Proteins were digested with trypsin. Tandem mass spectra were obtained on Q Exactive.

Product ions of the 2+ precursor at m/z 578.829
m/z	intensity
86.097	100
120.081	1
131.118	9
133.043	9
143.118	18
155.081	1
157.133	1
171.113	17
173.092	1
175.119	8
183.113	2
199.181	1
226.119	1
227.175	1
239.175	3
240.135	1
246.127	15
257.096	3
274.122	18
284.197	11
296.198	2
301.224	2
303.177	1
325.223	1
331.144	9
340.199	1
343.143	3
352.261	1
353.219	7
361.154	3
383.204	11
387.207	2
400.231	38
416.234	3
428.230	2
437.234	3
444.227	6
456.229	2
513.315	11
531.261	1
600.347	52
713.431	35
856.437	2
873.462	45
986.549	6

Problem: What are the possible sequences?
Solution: GLIC[Carbamidomethyl]LSLPGAR - 99%

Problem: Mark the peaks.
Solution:
  86.097 imm(L/I)
  133.043 imm(C(cam))
  143.118 a2
  155.081 PG internal
  171.113 b2
  175.119 y1
  199.181 LI-CO internal
  226.119 PGA internal
  227.175 LI internal
  246.127 IC[Carbamidomethyl]-CO internal
  274.122 IC[Carbamidomethyl] internal
  284.197 b3
  303.177 y3
  343.143 C[Carbamidomethyl]LS-H2O internal
  361.154 C[Carbamidomethyl]LS internal
  383.204 y4-NH3
  387.207 LIC[Carbamidomethyl] internal
  400.231 y4
  416.234 a4
  428.230 y8-H2O 2+
  437.234 y8 2+
  444.227 b4
  513.315 y5
  600.347 y6
  713.431 y7
  856.437 y8-NH3
  873.462 y8
  986.549 y9

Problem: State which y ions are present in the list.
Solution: y1, y3, y4, y5, y6, y7, y8 and y9.

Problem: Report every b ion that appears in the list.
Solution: b2, b3 and b4.